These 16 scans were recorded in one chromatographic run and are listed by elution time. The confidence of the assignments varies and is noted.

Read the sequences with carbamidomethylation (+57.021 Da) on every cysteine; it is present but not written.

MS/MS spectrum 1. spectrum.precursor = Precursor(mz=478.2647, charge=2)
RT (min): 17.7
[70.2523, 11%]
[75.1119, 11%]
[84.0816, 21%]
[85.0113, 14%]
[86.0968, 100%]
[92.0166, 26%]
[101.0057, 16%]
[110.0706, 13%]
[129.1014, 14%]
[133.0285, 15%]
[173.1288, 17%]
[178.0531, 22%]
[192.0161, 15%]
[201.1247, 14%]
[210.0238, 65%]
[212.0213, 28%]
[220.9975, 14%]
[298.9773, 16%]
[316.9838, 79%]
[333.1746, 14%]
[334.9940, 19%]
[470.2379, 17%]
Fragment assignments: 333.1746 y3 | 470.2379 y4 | 201.1247 b2 | 129.1014 y1-18 | 173.1288 a2 | 84.0816 immonium K-17 | 86.0968 immonium L/I | 110.0706 immonium H
First choice: ISSVVHADK 90%
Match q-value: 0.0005 | Measured neutral mass: 954.515 Da

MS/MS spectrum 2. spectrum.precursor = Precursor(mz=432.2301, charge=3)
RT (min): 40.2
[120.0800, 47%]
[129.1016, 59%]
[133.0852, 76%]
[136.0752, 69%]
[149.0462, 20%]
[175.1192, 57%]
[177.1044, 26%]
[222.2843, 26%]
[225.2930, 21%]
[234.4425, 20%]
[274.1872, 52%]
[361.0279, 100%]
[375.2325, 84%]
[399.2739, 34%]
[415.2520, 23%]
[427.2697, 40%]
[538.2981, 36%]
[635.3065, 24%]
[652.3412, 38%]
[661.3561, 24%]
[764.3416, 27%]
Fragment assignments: 175.1192 y1 | 274.1872 y2 | 375.2325 y3 | 538.2981 y4 | 652.3412 y5 | 427.2697 b5 | 120.0800 b3-18^2+ | 399.2739 a5 | 136.0752 immonium Y
First choice: KGAGISENYTVR 99%
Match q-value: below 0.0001 | Measured neutral mass: 1293.668 Da

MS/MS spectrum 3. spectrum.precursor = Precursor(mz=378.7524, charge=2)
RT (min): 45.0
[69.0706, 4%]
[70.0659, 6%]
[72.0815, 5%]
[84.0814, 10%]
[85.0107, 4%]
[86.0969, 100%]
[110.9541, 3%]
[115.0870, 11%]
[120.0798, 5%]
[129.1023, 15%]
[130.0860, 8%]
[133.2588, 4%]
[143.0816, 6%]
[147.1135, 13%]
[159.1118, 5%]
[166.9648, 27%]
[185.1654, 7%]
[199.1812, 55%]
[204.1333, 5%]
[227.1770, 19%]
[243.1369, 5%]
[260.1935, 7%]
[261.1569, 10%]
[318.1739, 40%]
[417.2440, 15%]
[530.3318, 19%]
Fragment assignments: 147.1135 y1 | 204.1333 y2 | 261.1569 y3 | 318.1739 y4 | 417.2440 y5 | 530.3318 y6 | 227.1770 b2 | 129.1023 y1-18 | 130.0860 y1-17 | 199.1812 a2 | 72.0815 immonium V | 84.0814 immonium K-17 | 86.0969 immonium L/I
First choice: IILVGGGK 99%
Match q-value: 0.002 | Measured neutral mass: 755.490 Da

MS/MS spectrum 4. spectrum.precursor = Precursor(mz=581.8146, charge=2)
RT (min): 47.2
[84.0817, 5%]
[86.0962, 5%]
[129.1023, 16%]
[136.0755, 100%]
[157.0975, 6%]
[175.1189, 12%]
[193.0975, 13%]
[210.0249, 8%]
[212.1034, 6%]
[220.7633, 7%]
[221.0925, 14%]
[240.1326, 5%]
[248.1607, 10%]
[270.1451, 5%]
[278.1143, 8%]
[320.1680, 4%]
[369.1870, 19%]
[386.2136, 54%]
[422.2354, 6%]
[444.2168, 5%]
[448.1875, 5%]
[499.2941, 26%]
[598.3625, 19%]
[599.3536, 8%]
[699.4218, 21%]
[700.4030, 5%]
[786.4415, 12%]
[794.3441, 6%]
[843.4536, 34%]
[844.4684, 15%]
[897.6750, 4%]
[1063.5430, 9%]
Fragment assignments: 175.1189 y1 | 386.2136 y3 | 499.2941 y4 | 598.3625 y5 | 699.4218 y6 | 786.4415 y7 | 843.4536 y8 | 422.2354 y8^2+ | 1063.5430 y10 | 157.0975 b2 | 369.1870 y3-17 | 129.1023 a2 | 193.0975 internal-GY-28 | 212.1034 internal-PN | 221.0925 internal-GY | 278.1143 internal-GYG | 86.0962 immonium L/I | 136.0755 immonium Y
First choice: VGYGSTVIPNR 99%
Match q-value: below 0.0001 | Measured neutral mass: 1161.615 Da

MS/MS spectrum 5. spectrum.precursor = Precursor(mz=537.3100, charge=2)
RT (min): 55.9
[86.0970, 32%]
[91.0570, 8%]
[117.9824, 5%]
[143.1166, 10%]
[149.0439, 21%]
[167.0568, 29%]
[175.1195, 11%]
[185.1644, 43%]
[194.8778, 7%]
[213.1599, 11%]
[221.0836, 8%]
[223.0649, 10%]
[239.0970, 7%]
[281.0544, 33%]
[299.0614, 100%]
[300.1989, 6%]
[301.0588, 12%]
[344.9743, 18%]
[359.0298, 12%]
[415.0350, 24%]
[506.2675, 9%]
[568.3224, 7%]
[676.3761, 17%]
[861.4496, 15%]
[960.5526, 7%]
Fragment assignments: 175.1195 y1 | 506.2675 y4 | 676.3761 y6 | 861.4496 y8 | 213.1599 b2 | 185.1644 a2 | 86.0970 immonium L/I
First choice: LVGQGIMLSR 90%
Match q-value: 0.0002 | Measured neutral mass: 1072.605 Da

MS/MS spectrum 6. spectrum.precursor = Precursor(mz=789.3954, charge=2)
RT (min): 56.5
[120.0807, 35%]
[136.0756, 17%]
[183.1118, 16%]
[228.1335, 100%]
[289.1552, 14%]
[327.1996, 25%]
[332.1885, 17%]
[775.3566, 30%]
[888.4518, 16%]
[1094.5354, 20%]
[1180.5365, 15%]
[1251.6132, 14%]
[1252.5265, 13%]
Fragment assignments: 332.1885 y3 | 775.3566 y7 | 888.4518 y8 | 1180.5365 y10 | 228.1335 b2 | 327.1996 b3 | 136.0756 immonium Y
First choice: LNVAYELGEQEGQK 90%
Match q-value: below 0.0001 | Measured neutral mass: 1576.776 Da

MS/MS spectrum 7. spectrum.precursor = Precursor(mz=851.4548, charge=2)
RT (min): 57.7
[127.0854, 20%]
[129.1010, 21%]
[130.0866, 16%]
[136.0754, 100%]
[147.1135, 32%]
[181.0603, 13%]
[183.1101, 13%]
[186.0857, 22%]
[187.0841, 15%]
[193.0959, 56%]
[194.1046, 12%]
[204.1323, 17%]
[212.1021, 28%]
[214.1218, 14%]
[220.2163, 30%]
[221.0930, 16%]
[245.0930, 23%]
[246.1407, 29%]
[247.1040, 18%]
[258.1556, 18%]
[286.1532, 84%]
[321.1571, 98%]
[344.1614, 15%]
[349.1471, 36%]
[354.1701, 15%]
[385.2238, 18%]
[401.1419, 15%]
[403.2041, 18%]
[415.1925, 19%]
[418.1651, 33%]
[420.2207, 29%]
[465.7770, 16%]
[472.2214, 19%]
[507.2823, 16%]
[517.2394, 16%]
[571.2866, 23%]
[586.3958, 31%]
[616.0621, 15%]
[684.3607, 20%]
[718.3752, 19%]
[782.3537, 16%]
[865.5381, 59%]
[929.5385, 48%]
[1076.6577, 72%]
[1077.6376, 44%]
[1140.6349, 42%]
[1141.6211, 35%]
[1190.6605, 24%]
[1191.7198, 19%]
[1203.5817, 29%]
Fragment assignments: 147.1135 y1 | 586.3958 y6 | 929.5385 y9 | 1140.6349 y11 | 186.0857 b3 | 349.1471 b4 | 129.1010 y1-18 | 130.0866 y1-17 | 865.5381 y9-64 | 344.1614 internal-PM[+15.9949]V | 472.2214 internal-PM[+15.9949]VGA | 571.2866 internal-PM[+15.9949]VGAV | 136.0754 immonium Y
First choice: GAGYVNPNPM[+15.9949]VGAVIVK 90%
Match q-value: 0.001 | Measured neutral mass: 1700.895 Da

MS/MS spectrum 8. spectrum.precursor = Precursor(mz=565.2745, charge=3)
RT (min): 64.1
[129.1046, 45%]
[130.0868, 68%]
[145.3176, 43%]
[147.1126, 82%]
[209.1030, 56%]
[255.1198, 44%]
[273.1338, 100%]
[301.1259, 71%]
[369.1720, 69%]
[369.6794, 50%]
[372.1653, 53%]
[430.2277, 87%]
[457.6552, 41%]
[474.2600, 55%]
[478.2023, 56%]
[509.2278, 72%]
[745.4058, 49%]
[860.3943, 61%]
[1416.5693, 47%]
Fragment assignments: 147.1126 y1 | 301.1259 b2 | 372.1653 b3 | 509.2278 b4 | 255.1198 b4^2+ | 369.1720 b6^2+ | 130.0868 y1-17 | 273.1338 a2 | 209.1030 internal-AH | 478.2023 internal-PGHAD
First choice: HYAHIDAPGHADYVK 90%
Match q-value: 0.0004 | Measured neutral mass: 1692.802 Da

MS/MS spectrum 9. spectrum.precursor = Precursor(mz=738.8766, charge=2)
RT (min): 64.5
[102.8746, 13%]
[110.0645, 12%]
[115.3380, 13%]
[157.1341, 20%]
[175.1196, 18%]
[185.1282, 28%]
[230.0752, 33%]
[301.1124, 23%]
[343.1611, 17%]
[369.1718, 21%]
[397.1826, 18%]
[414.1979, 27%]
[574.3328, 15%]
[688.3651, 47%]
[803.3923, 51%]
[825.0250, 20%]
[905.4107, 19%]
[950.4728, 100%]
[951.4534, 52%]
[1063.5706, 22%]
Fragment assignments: 175.1196 y1 | 574.3328 y5 | 688.3651 y6 | 803.3923 y7 | 950.4728 y8 | 1063.5706 y9 | 185.1282 b2 | 414.1979 b4 | 157.1341 a2 | 230.0752 internal-ND | 301.1124 internal-AND | 343.1611 internal-NDL
First choice: LANDLFDNNLTAR 99%
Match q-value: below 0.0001 | Measured neutral mass: 1475.739 Da

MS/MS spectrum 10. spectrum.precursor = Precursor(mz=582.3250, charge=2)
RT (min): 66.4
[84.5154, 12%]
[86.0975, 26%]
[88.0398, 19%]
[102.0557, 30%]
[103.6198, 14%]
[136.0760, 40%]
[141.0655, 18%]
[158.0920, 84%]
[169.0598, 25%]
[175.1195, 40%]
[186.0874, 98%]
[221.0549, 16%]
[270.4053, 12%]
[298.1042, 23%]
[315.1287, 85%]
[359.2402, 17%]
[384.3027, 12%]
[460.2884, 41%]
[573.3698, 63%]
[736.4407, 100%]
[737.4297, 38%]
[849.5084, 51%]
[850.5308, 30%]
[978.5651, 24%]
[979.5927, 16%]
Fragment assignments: 175.1195 y1 | 359.2402 y3 | 460.2884 y4 | 573.3698 y5 | 736.4407 y6 | 849.5084 y7 | 978.5651 y8 | 186.0874 b2 | 315.1287 b3 | 169.0598 b2-17 | 298.1042 b3-17 | 158.0920 a2 | 86.0975 immonium L/I | 102.0557 immonium E | 136.0760 immonium Y
First choice: NAELYLTALR 50%; NAEIYLTALR 50%
The I/L forms fit the peaks equally well.
Measured neutral mass: 1162.635 Da

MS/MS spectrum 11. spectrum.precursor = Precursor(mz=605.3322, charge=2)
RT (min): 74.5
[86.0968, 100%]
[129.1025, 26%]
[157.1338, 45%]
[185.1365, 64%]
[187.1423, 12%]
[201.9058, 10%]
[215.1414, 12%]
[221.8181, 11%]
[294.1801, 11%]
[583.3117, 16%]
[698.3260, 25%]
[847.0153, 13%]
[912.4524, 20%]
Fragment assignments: 294.1801 y2 | 698.3260 y6 | 912.4524 y8 | 129.1025 y1-18 | 157.1338 a2 | 86.0968 immonium L/I
First choice: LALTIDMGTFK 90%
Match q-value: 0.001 | Measured neutral mass: 1208.650 Da

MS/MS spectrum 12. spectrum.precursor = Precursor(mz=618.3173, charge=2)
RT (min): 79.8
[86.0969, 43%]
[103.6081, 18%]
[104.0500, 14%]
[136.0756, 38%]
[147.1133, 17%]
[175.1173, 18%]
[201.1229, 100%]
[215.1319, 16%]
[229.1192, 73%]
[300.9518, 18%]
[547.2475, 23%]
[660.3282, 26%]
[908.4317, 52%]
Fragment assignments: 175.1173 y1 | 547.2475 y4 | 660.3282 y5 | 908.4317 y7 | 229.1192 b2 | 201.1229 a2 | 86.0969 immonium L/I
First choice: DLVTFLEENR 99%
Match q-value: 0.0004 | Measured neutral mass: 1234.620 Da

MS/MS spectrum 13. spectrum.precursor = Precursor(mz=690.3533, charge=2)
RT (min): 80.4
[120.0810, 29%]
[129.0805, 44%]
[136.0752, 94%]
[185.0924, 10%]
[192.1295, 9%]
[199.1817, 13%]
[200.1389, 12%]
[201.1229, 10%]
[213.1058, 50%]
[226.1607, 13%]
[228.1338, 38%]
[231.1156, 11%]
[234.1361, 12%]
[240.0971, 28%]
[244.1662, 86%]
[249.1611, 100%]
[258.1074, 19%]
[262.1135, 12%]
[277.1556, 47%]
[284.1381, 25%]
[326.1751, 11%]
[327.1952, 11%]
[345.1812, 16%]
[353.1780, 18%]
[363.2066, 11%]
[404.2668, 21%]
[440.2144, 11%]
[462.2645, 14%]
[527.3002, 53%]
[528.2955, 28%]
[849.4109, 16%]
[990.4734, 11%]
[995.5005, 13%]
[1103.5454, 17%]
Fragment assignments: 244.1662 y2 | 527.3002 y4 | 990.4734 y8 | 1103.5454 y9 | 277.1556 b2 | 249.1611 a2 | 200.1389 internal-LN-28 | 228.1338 internal-LN | 284.1381 internal-PW | 120.0810 immonium F | 136.0752 immonium Y
First choice: LYLNFSDPWPK 90%
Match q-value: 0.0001 | Measured neutral mass: 1378.692 Da

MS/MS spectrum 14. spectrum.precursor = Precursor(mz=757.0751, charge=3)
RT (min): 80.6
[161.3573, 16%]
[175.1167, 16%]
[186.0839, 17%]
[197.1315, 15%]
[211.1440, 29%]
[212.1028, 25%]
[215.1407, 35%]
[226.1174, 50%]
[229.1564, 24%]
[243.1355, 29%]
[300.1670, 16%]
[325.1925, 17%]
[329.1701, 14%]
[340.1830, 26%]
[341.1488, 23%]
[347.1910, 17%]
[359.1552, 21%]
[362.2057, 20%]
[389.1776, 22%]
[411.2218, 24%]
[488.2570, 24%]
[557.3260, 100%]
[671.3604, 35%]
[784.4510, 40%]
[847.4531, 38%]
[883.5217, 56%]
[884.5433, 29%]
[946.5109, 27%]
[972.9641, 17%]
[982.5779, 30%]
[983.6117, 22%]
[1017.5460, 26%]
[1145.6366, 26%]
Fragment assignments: 347.1910 y3 | 557.3260 y5 | 671.3604 y6 | 784.4510 y7 | 883.5217 y8 | 982.5779 y9 | 1145.6366 y10 | 359.1552 b4 | 212.1028 b3-18 | 341.1488 b4-18 | 211.1440 internal-PL | 226.1174 internal-PQ | 340.1830 internal-PLE | 362.2057 internal-YVV | 389.1776 internal-PQY | 411.2218 internal-PLEA
First choice: GATELLEANPQYVVLNPLEAK 90%
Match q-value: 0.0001 | Measured neutral mass: 2268.203 Da

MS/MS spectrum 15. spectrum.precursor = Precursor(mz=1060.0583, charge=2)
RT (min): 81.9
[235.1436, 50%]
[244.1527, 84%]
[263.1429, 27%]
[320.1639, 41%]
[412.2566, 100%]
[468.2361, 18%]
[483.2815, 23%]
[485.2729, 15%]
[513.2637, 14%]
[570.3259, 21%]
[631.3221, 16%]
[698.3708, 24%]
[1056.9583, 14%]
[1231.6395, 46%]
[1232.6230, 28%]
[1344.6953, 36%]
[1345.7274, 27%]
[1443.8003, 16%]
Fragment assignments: 412.2566 y4 | 570.3259 y6 | 698.3708 y8 | 1231.6395 y13 | 1344.6953 y14 | 1443.8003 y15 | 263.1429 b2 | 320.1639 b3 | 235.1436 a2
First choice: YVGLDGAVLGIDTFGASAPAPK 90%
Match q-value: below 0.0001 | Measured neutral mass: 2118.102 Da

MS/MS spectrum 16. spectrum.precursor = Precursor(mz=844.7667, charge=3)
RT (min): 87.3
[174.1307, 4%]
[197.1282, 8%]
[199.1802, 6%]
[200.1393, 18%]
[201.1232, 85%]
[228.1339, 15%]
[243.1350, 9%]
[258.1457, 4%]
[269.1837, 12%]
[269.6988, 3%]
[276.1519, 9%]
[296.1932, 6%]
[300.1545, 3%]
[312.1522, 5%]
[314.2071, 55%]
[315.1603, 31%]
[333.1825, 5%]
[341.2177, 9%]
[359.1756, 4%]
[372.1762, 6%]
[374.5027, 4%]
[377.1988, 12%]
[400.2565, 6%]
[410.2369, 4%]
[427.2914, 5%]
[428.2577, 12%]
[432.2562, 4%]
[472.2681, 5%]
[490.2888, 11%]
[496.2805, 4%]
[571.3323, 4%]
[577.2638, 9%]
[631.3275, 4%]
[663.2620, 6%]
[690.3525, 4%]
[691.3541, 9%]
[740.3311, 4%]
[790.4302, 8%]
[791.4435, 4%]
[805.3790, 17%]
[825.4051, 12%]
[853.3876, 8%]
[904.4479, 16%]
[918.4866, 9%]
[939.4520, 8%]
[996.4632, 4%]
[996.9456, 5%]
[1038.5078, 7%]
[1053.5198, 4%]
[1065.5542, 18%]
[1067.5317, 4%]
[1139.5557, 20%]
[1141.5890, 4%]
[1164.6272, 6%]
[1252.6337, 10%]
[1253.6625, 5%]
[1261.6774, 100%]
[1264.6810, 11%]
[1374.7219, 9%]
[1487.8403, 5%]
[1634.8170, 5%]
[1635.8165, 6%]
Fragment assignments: 276.1519 y2 | 377.1988 y3 | 490.2888 y4 | 825.4051 y7 | 939.4520 y8 | 1038.5078 y9 | 1139.5557 y10 | 1252.6337 y11 | 1634.8170 y15 | 996.4632 y18^2+ | 201.1232 b2 | 315.1603 b3 | 428.2577 b4 | 258.1457 y2-18 | 472.2681 y4-18 | 410.2369 b4-18 | 400.2565 a4 | 341.2177 internal-LNL | 372.1762 internal-LEE | 1635.8165 y15 13C
First choice: SLNLLEEVTSGHITVNGYDLTEK 99%
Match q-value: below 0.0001 | Measured neutral mass: 2531.278 Da
Apparently also in the isolation window: TVLLPVFQVQMVASR/2 at m/z 844.48, with 314.2071 b3 | 427.2914 b4 | 432.2562 y4 | 691.3541 y6 | 918.4866 y8 | 1065.5542 y9 | 1261.6774 y11 | 1487.8403 y13

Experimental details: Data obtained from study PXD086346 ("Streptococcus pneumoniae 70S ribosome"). Taxon: Streptococcus pneumoniae TIGR4. The study checks for ribosomal protein bL27 and its N-terminal processing in purified 70S ribosomes of Streptococcus pneumoniae. Ribosomes from wild-type TIGR4 are compared with those from a TIGR4 mutant lacking the Prp protease, one run each. The peptides come from proteins digested with trypsin. Tandem mass spectra were obtained on Q Exactive HF.